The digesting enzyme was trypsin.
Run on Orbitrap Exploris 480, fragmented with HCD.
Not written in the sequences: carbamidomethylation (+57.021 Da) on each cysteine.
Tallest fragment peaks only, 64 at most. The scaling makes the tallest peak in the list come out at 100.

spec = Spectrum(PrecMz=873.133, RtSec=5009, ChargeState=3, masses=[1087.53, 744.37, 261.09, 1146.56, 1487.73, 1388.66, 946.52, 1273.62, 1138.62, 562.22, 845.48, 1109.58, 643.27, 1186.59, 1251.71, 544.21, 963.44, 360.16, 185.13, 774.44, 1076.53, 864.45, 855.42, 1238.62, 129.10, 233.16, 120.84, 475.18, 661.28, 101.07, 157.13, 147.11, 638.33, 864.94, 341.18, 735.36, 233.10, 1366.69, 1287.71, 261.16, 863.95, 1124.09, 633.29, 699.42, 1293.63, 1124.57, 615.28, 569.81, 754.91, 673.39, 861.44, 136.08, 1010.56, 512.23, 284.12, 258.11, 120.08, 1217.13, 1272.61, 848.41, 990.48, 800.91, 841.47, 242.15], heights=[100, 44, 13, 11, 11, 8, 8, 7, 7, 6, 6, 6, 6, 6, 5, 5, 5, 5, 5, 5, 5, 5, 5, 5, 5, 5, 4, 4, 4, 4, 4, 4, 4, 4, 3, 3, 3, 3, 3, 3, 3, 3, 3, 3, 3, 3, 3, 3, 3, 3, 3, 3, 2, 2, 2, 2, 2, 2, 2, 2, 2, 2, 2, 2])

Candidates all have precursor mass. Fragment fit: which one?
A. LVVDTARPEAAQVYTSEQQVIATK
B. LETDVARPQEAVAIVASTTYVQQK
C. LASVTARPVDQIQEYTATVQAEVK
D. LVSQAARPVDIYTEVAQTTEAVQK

Answer: C
b and y ions with a match: 1 for A, 1 for B, 18 for C and 2 for D.

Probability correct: 0.99
Peak annotations:
m/z 147.11: y(1) +K
m/z 673.39: y(6)
m/z 774.44: y(7) +T
m/z 845.48: y(8) +A
m/z 946.52: y(9) +T
m/z 1109.58: y(10) +Y
m/z 1238.62: y(11) +E
m/z 1366.69: y(12) +Q
m/z 1124.09: y(20) 2+
m/z 1217.13: y(22) 2+ +SV
m/z 185.13: b(2) +LA
m/z 699.42: b(7)
m/z 1010.56: b(10) +PVD
m/z 1138.62: b(11) +Q
m/z 569.81: b(11) 2+
m/z 1251.71: b(12) +I
m/z 754.91: b(14) 2+ +QE
m/z 1186.59: b(22) 2+
m/z 129.10: y(1)-H2O
m/z 157.13: a(2)
m/z 101.07: Imm-Q
m/z 136.08: Imm-Y